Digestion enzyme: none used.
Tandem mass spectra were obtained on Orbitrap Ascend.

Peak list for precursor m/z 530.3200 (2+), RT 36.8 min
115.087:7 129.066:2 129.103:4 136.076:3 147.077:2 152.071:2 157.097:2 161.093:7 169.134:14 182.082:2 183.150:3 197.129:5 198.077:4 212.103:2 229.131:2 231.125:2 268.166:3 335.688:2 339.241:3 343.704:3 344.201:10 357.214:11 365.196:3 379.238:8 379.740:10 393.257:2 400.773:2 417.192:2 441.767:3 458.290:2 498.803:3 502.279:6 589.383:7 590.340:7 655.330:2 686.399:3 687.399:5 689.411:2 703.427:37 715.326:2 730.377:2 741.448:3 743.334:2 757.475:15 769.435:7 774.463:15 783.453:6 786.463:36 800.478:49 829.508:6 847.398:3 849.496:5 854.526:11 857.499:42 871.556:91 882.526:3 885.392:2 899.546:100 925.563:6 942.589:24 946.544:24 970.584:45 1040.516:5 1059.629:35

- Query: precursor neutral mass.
  1058.625 Da, which is the difference m/z − 1.00728 multiplied by 2.

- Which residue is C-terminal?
  Alanine (A)

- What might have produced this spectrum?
  IPKHINPVAA
Probability correct: 0.99
Competing matches: -

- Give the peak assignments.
  161.09 y2, 169.13 internal PV-CO, 183.15 a2, 197.13 internal PV, 212.10 internal NP, 268.17 internal PVA, 339.24 b3, 343.70 b6-NH3 2+, 357.21 y4, 365.20 internal HIN, 441.77 b8-NH3 2+, 458.29 b4-H2O, 589.38 b5, 590.34 internal PKHIN, 686.40 b6-NH3, 687.40 internal PKHINP, 703.43 b6, 783.45 b7-NH3, 800.48 b7, 849.50 y8, 871.56 a8, 882.53 b8-NH3, 899.55 b8, 942.59 a9, 946.54 y9, 970.58 b9, 1059.63 p